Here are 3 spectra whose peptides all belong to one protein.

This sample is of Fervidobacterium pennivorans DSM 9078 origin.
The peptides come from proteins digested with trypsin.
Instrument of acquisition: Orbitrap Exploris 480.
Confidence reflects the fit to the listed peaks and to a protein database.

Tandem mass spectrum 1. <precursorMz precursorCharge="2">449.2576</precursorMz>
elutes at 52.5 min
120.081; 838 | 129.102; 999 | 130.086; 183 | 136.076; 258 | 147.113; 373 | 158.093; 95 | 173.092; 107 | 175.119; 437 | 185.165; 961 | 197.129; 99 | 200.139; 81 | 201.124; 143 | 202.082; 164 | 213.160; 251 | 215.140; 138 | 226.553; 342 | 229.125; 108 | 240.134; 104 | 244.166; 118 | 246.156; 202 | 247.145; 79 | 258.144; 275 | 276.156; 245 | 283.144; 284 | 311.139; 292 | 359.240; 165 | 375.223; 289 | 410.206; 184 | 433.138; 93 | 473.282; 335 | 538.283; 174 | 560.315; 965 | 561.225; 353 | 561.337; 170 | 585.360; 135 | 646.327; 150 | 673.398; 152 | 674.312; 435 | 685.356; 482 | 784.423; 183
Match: IVFYVEK, 0.99
Marked peaks:
120.081; 838 immonium F | 129.102; 999 y1-H2O | 130.086; 183 y1-NH3 | 136.076; 258 immonium Y | 147.113; 373 y1 | 158.093; 95 ? | 173.092; 107 ? | 175.119; 437 ? | 185.165; 961 a2 | 197.129; 99 ? | 200.139; 81 ? | 201.124; 143 ? | 202.082; 164 ? | 213.160; 251 b2 | 215.140; 138 ? | 226.553; 342 ? | 229.125; 108 ? | 240.134; 104 ? | 244.166; 118 ? | 246.156; 202 ? | 247.145; 79 ? | 258.144; 275 y2-H2O | 276.156; 245 y2 | 283.144; 284 ? | 311.139; 292 ? | 359.240; 165 ? | 375.223; 289 y3 | 410.206; 184 int(VFY) | 433.138; 93 ? | 473.282; 335 ? | 538.283; 174 y4 | 560.315; 965 ? | 561.225; 353 ? | 561.337; 170 ? | 585.360; 135 ? | 646.327; 150 ? | 673.398; 152 ? | 674.312; 435 ? | 685.356; 482 y5 | 784.423; 183 y6
Probably mixed in: KMEGDILSNIAR, 3+, precursor 449.57. Ions: 175.119 = y1, 246.156 = y2, 359.240 = y3, 473.282 = y4, 560.315 = y5, 673.398 = y6

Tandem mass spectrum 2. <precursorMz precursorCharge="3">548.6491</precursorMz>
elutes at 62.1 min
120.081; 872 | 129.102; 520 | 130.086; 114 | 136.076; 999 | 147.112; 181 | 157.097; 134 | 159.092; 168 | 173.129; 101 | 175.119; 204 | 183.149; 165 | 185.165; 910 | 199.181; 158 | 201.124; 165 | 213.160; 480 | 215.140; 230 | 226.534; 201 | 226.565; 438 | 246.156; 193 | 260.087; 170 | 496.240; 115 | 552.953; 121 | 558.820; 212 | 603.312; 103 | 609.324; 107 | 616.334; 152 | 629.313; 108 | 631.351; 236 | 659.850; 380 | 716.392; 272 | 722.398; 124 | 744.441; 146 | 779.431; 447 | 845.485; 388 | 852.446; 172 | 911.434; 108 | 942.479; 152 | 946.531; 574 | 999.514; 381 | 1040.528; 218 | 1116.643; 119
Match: VLLSDGLTTIQKEAR, 0.99
Marked peaks:
120.081; 872 ? | 129.102; 520 ? | 130.086; 114 ? | 136.076; 999 ? | 147.112; 181 ? | 157.097; 134 ? | 159.092; 168 ? | 173.129; 101 ? | 175.119; 204 y1 | 183.149; 165 ? | 185.165; 910 a2 | 199.181; 158 ? | 201.124; 165 ? | 213.160; 480 b2 | 215.140; 230 ? | 226.534; 201 ? | 226.565; 438 ? | 246.156; 193 y2 | 260.087; 170 int(SDG) | 496.240; 115 ? | 552.953; 121 ? | 558.820; 212 y10 2+ | 603.312; 103 ? | 609.324; 107 ? | 616.334; 152 y11 2+ | 629.313; 108 ? | 631.351; 236 y5 | 659.850; 380 y12 2+ | 716.392; 272 y13 2+ | 722.398; 124 ? | 744.441; 146 y6 | 779.431; 447 ? | 845.485; 388 y7 | 852.446; 172 ? | 911.434; 108 ? | 942.479; 152 ? | 946.531; 574 y8 | 999.514; 381 ? | 1040.528; 218 ? | 1116.643; 119 y10

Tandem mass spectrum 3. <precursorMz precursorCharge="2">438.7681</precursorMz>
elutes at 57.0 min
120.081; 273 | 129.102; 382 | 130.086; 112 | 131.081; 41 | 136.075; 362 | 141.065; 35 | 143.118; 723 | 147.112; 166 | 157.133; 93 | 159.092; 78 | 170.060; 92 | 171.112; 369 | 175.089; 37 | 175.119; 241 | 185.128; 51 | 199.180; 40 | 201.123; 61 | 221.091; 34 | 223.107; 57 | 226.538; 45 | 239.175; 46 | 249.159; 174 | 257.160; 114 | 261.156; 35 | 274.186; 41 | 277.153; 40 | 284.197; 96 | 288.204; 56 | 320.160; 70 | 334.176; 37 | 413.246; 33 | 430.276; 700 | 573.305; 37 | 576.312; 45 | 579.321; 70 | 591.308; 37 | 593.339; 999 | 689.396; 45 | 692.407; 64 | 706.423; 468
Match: GLLYGVVR, 0.99
Marked peaks:
120.081; 273 ? | 129.102; 382 ? | 130.086; 112 ? | 131.081; 41 ? | 136.075; 362 immonium Y | 141.065; 35 ? | 143.118; 723 a2 | 147.112; 166 ? | 157.133; 93 ? | 159.092; 78 ? | 170.060; 92 ? | 171.112; 369 b2 | 175.089; 37 ? | 175.119; 241 y1 | 185.128; 51 ? | 199.180; 40 ? | 201.123; 61 ? | 221.091; 34 int(YG) | 223.107; 57 ? | 226.538; 45 ? | 239.175; 46 ? | 249.159; 174 int(LY-CO) | 257.160; 114 y2-NH3 | 261.156; 35 ? | 274.186; 41 y2 | 277.153; 40 int(LY) | 284.197; 96 b3 | 288.204; 56 ? | 320.160; 70 int(YGV) | 334.176; 37 int(LYG) | 413.246; 33 y4-NH3 | 430.276; 700 y4 | 573.305; 37 ? | 576.312; 45 y5-NH3 | 579.321; 70 ? | 591.308; 37 ? | 593.339; 999 y5 | 689.396; 45 y6-NH3 | 692.407; 64 ? | 706.423; 468 y6

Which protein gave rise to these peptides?
PEGA domain-containing protein (Ferpe_2034, H9UEY8).

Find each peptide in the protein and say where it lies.
IVFYVEK (111-117), GLLYGVVR (148-155), VLLSDGLTTIQKEAR (278-292).

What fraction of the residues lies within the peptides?
9% coverage, from 30 of 327 residues.